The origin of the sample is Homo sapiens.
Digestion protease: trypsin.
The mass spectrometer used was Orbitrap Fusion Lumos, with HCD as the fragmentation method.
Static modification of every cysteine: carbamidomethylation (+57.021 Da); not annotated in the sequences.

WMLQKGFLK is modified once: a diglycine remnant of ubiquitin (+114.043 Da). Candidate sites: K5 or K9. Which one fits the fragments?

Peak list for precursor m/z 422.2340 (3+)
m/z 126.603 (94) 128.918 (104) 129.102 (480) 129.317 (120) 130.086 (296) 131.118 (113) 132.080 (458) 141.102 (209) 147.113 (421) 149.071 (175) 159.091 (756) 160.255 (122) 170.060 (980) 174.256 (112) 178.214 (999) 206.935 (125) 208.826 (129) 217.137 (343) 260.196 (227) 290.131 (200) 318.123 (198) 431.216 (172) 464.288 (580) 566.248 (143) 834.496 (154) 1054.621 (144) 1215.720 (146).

Modification site K5, peptide WMLQK[+114.0429]GFLK. Evidence: y1 at 147.113, y2 at 260.196 and y4 at 464.288. Fits K5. Does not fit K9.

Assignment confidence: very strong
Marked peaks: 159.091 -> Imm-W | 464.288 -> y4 | 129.102 -> y1-H2O | 147.113 -> y1 | 130.086 -> y1-NH3 | 260.196 -> y2 | 290.131 -> a2 | 318.123 -> b2 | 431.216 -> b3 | 834.496 -> y6